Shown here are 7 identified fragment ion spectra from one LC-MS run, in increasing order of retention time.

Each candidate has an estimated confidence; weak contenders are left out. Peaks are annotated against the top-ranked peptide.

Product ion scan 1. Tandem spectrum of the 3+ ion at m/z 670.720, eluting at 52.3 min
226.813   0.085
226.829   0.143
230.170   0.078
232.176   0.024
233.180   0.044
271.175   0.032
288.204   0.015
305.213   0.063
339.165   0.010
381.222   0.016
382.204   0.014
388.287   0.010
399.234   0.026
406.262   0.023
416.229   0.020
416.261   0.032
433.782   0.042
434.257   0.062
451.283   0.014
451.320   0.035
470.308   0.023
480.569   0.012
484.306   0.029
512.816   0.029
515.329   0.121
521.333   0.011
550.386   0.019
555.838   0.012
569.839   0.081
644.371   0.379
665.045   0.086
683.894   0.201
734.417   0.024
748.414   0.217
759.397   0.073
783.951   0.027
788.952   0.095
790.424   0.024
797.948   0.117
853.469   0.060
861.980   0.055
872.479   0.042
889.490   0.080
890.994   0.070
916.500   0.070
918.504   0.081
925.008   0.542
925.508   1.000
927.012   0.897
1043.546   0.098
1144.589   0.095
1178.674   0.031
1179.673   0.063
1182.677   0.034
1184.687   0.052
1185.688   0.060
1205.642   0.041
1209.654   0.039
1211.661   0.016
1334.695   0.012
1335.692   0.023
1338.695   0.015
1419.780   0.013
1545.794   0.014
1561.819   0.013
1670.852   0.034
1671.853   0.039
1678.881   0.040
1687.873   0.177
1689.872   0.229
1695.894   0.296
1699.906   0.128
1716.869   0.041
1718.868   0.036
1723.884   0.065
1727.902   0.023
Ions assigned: 288.204 y2, 416.261 y3, 515.329 y4, 644.371 y5, 759.397 y6, 872.479 y7, 1043.546 y9, 1144.589 y10, 382.204 y10+++, 788.952 y11++, 434.257 b1, 433.782 b2++, 484.306 b3++, 512.816 b4++, 569.839 b5++, 683.894 b7++, 748.414 b8++, 797.948 b9++, 861.980 b10++, 271.175 y2-NH3, 399.234 y3-NH3, 853.469 b10-NH3++, 406.262 a1, 665.045 precursor-NH3+++, 305.213 tag ion
Proposed peptide: [+304.2071]-EK[+304.2071]TGNLDEVQIR
Reliability: near certain
Molecular formula: C74[13C]14H150N20[15N]4O28 | Calculated monoisotopic mass: 2009.1402 Da | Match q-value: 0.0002 | Organism: Bdellovibrio bacteriovorus

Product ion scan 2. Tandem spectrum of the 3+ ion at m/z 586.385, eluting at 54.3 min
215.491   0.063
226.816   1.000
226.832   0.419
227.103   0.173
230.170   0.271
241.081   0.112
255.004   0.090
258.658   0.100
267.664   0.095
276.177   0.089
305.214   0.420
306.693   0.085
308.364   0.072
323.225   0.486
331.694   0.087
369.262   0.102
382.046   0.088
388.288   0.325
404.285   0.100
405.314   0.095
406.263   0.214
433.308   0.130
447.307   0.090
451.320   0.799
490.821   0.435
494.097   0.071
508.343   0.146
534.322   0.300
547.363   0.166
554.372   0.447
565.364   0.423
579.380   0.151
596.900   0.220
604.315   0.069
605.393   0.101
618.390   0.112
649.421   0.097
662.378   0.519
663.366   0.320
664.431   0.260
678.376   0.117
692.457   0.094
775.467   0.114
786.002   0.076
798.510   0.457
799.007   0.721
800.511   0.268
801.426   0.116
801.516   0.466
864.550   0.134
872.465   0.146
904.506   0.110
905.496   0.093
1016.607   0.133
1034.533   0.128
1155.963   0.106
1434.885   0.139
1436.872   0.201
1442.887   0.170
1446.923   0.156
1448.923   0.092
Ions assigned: 451.320 y1, 508.343 y2, 565.364 y3, 664.431 y4, 864.550 y6, 369.262 b1++, 447.307 b3++, 490.821 b4++, 547.363 b5++, 596.900 b6++, 433.308 y1-H2O, 305.214 tag ion
Proposed peptide: [+304.2071]-K[+304.2071]GVSIVGGK[+304.2071]
Reliability: near certain
Molecular formula: C61[13C]21H144N14[15N]6O20 | Calculated monoisotopic mass: 1756.1392 Da | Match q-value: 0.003 | Organism: Bdellovibrio bacteriovorus

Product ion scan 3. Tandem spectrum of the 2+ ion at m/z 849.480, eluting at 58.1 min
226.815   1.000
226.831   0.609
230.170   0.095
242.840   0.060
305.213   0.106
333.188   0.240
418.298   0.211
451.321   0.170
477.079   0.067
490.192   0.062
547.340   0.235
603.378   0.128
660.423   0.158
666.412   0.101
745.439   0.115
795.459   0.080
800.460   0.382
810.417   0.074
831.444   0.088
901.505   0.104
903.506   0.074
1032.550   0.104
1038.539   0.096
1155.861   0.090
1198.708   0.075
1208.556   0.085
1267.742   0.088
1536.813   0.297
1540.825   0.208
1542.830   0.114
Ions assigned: 451.321 y1, 666.412 y3, 795.459 y4, 1038.539 y7, 418.298 b1, 547.340 b2, 660.423 b3, 903.506 b6, 1032.550 b7, 305.213 tag ion
Proposed peptide: [+304.2071]-LEIGGEETNK[+304.2071]
Reliability: near certain
Molecular formula: C61[13C]14H126N14[15N]4O25 | Calculated monoisotopic mass: 1696.9493 Da | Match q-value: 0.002 | Organism: Bdellovibrio bacteriovorus

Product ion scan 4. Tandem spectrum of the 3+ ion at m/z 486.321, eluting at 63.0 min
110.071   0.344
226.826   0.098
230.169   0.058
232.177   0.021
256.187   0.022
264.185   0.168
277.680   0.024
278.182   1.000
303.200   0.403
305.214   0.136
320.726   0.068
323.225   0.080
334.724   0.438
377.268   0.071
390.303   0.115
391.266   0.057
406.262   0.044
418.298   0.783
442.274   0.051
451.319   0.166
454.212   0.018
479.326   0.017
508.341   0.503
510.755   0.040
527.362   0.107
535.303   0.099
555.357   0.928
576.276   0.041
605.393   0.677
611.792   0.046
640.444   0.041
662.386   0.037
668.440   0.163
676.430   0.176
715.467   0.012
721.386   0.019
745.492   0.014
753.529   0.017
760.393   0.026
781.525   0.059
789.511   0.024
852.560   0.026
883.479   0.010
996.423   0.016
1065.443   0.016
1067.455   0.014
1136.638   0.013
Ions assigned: 451.319 y1, 508.341 y2, 605.393 y3, 303.200 y3++, 676.430 y4, 789.511 y5, 418.298 b1, 555.357 b2, 278.182 b2++, 668.440 b3, 334.724 b3++, 781.525 b4, 391.266 b4++, 852.560 b5, 390.303 a1, 527.362 a2, 640.444 a3, 753.529 a4, 110.071 imm. H, 305.214 tag ion
Proposed peptide: [+304.2071]-IHLLAPGK[+304.2071]
Reliability: near certain
Molecular formula: C56[13C]14H119N13[15N]4O15 | Calculated monoisotopic mass: 1455.9423 Da | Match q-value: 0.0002 | Organism: Bdellovibrio bacteriovorus

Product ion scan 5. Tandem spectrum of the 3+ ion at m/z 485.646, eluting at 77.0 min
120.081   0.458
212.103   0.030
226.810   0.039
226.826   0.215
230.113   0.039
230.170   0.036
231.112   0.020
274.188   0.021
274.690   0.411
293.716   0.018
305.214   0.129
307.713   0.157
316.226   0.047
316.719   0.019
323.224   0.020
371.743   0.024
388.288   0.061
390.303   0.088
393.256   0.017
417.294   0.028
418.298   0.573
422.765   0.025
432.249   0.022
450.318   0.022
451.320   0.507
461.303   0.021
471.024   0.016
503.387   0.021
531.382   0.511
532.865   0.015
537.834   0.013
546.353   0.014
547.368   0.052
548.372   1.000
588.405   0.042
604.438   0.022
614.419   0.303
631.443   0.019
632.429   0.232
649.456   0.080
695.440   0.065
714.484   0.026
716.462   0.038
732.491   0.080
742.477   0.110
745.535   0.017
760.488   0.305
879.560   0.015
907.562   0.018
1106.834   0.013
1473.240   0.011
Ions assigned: 451.320 y1, 548.372 y2, 274.690 y2++, 695.440 y3, 418.298 b1, 531.382 b2, 632.429 b3, 760.488 b4, 907.562 b5, 614.419 b3-H2O, 742.477 b4-H2O, 390.303 a1, 503.387 a2, 604.438 a3, 732.491 a4, 879.560 a5, 212.103 TQ-H2O internal, 230.113 TQ internal, 120.081 imm. F, 305.214 tag ion
Proposed peptide: [+304.2071]-LLTQFPK[+304.2071]
Reliability: near certain
Molecular formula: C57[13C]14H117N11[15N]4O16 | Calculated monoisotopic mass: 1453.9154 Da | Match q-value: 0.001 | Organism: Bdellovibrio bacteriovorus

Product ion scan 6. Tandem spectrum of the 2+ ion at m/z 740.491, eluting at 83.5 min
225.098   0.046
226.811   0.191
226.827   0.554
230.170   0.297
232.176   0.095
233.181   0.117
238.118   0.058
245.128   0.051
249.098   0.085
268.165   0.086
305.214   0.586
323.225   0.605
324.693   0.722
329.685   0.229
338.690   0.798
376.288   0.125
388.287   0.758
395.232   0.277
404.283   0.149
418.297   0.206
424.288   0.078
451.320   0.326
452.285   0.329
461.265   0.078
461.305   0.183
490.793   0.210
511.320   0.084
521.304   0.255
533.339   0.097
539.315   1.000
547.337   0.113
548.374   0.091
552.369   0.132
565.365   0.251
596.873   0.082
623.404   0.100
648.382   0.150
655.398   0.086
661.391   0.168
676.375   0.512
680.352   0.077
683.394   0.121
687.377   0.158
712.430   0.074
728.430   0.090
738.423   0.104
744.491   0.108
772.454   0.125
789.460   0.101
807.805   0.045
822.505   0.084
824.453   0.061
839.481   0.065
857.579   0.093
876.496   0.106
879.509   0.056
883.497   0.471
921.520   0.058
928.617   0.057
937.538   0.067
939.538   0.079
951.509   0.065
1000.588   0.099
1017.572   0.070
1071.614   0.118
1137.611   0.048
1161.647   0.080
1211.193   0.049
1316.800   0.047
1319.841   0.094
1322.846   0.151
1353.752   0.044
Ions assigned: 451.320 y1, 552.369 y2, 623.404 y3, 461.305 b2, 744.491 b5, 857.579 b6, 928.617 b7, 305.214 tag ion
Proposed peptide: [+304.2071]-GVLGLIATK[+304.2071]
Reliability: very likely
Molecular formula: C56[13C]14H124N12[15N]4O17 | Calculated monoisotopic mass: 1478.9681 Da | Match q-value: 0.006 | Organism: Bdellovibrio bacteriovorus

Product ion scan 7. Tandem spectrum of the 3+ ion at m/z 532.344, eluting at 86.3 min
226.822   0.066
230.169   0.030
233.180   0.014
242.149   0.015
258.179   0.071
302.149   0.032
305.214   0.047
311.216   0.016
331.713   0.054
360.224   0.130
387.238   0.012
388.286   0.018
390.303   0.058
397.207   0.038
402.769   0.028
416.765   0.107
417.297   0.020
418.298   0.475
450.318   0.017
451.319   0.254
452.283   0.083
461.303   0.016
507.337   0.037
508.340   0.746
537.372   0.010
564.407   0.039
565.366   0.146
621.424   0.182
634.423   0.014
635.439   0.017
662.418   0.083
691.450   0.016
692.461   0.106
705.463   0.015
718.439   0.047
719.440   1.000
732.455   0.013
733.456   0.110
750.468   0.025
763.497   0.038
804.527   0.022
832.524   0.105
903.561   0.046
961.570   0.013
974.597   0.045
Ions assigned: 451.319 y1, 508.340 y2, 621.424 y3, 311.216 y3++, 692.461 y4, 763.497 y5, 418.298 b1, 662.418 b3, 719.440 b4, 832.524 b5, 903.561 b6, 974.597 b7, 390.303 a1, 634.423 a3, 691.450 a4, 804.527 a5, 242.149 GIA internal, 302.149 PFG internal, 305.214 tag ion
Proposed peptide: [+304.2071]-IPFGIAAIGK[+304.2071]
Reliability: near certain
Molecular formula: C64[13C]14H129N13[15N]4O17 | Calculated monoisotopic mass: 1594.0103 Da | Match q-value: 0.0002 | Organism: Bdellovibrio bacteriovorus

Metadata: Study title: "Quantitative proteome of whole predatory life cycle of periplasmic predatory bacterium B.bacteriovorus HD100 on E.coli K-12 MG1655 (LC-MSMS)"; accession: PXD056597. The material is from Bdellovibrio bacteriovorus HD100. Conditions of this sample: strain: HD100 and K-12 MG1655; material: cell pellet; genotype: wild type; medium: Ca/HEPES buffer. Digestion of the proteins employed trypsin. For these measurements the instrument was Orbitrap Fusion Lumos.